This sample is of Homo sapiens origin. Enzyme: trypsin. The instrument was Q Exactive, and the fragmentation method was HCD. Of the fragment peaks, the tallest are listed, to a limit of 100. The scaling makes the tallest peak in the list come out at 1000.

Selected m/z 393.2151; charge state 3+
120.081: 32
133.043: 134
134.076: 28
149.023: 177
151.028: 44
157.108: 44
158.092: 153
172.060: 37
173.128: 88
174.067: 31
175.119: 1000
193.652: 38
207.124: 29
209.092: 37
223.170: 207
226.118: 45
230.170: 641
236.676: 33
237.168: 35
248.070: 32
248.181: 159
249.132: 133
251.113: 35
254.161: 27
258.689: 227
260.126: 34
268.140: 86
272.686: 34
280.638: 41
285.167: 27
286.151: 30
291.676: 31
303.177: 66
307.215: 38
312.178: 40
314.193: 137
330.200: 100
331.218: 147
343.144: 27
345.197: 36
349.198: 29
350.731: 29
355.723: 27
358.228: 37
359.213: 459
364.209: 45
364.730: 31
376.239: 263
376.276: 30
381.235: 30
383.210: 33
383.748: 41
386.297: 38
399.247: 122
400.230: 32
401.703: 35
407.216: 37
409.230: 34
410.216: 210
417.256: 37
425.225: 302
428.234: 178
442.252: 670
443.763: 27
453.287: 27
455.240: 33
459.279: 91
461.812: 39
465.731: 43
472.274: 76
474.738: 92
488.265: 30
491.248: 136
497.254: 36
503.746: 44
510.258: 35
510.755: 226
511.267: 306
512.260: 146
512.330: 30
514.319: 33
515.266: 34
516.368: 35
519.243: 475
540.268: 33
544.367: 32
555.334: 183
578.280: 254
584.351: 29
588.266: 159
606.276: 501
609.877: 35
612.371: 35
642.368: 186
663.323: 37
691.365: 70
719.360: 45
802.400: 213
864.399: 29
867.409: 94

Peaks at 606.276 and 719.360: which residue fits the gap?
Gap: 113.084 | Match: leucine or isoleucine (L/I) | Residue mass: 113.084

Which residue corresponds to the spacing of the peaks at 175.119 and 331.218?
The match is arginine (R): gap 156.099, residue mass 156.101.

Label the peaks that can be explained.
y1 175.119
y2 331.218
y3 459.279
y5 2+ 330.200
y6 2+ 410.216
b1 359.213
b2 519.243
b3 606.276
b4 719.360
y1-H2O 157.108
y1-NH3 158.092
y2-NH3 314.193
y3-NH3 442.252
y4-NH3 555.334
y5-NH3 642.368
y6-NH3 802.400
y6-NH3 2+ 401.703
b3-H2O 588.266
a2 491.248
a3 578.280
a4 691.365
int(C(+57.02)S) 248.070
int(QR) 285.167
imm(C(cam)) 133.043
tag ion 230.170

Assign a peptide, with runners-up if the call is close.
(+229.16)-EC(+57.02)SIQRR, 0.99

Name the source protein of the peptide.
Propionyl-CoA carboxylase alpha chain, mitochondrial (PCCA, P05165), residues 289 to 295.